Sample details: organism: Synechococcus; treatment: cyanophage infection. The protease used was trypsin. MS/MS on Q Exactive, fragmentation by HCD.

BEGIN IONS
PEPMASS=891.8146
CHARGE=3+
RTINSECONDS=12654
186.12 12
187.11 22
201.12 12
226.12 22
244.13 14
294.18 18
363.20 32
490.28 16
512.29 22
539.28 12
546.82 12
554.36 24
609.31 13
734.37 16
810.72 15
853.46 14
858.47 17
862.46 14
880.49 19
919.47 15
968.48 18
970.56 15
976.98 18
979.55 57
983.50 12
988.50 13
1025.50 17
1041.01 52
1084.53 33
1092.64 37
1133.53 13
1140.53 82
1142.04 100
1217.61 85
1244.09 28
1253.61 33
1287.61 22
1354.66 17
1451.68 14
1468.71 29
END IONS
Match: IK[+58.0055]AALPDGGVIINTLNGDQNVAFFK
Estimated probability: 30%
Precursor neutral mass: 2672.422 Da
Explained peaks: {"294.18": "y2", "363.20": "y6 2+", "512.29": "y4", "734.37": "y13 2+", "853.46": "y7", "968.48": "y8", "1025.50": "y9"}